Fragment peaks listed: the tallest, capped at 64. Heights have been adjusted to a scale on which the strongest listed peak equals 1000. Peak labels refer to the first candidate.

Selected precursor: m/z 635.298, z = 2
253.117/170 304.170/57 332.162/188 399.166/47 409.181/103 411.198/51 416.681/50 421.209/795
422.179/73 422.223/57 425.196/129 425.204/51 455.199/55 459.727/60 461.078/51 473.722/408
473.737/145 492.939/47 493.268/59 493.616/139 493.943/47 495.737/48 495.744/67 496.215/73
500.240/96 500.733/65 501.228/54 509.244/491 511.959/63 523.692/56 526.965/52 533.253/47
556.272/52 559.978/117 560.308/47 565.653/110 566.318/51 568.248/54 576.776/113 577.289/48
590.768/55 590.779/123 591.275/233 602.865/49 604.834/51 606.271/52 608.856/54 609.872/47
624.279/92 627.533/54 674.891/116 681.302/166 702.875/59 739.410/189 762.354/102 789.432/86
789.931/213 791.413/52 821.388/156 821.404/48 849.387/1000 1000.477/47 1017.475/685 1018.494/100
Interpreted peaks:
253.117 → y_2
421.209 → y_4
409.181 → b_4
496.215 → b_5
624.279 → b_6
681.302 → b_7
849.387 → b_9
425.196 → b_9++
473.722 → b_10++
1017.475 → b_11
509.244 → b_11++
590.768 → b_12++
606.271 → b_6-H2O
416.681 → b_9-NH3++
500.240 → b_11-H2O++
500.733 → b_11-NH3++
821.388 → a_9
332.162 → int. PAY
Possible peptides: {"SPSHSQGPAPAYA": "99%"}
Mods: none
Chemical formula: C55H80N16O19
Share of listed intensity explained: 57%
Bonds covered: 8 of 12
Source protein: Atypical kinase COQ8A, mitochondrial (Coq8a, Q60936)
Protein positions: 105-117

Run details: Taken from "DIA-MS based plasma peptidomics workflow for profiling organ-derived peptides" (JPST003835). Sample species: Mus musculus. Sample conditions: material: muscle; extract: endogenous peptide extract. Enzyme: none (no digestion step). Measurements were performed with timsTOF HT as the instrument.